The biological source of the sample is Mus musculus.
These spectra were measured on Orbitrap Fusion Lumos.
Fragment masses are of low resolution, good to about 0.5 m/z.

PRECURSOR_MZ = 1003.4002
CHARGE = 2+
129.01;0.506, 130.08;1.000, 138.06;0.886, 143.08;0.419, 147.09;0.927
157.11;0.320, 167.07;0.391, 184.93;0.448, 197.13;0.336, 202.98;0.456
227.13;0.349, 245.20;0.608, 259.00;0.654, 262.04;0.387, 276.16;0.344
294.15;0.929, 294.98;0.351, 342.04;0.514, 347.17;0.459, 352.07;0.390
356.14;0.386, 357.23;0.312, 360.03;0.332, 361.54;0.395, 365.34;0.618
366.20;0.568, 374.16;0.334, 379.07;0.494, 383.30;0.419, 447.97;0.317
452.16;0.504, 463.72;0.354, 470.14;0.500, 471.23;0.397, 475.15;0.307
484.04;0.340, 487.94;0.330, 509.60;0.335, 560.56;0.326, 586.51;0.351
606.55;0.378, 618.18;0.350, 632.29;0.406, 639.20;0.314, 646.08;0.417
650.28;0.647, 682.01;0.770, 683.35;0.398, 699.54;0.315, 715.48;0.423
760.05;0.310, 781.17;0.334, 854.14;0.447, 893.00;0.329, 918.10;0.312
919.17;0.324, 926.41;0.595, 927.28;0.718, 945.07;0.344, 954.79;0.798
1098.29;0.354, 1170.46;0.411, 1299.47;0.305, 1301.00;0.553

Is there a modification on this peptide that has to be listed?
Modified: yes (phosphorylation on S4).

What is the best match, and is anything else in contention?
1) RILS[+79.9663]DDEDEDEEDAFK: 0.99

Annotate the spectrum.
294.15 (y2+) | 147.09 (y1+) | 954.79 (precursor-H3PO4++) | 650.28 (b11-H3PO4++) | 365.34 (y3+) | 926.41 (b8-H3PO4+) | 129.01 (a1+ or y1-H2O+) | 452.16 (b4-H3PO4+) | 347.17 (y3-H2O+) | 383.30 (b3+) | 1170.46 (b10-H3PO4+) | 463.72 (b8-H3PO4++) | 276.16 (y2-H2O+) | 1299.47 (b11-H3PO4+)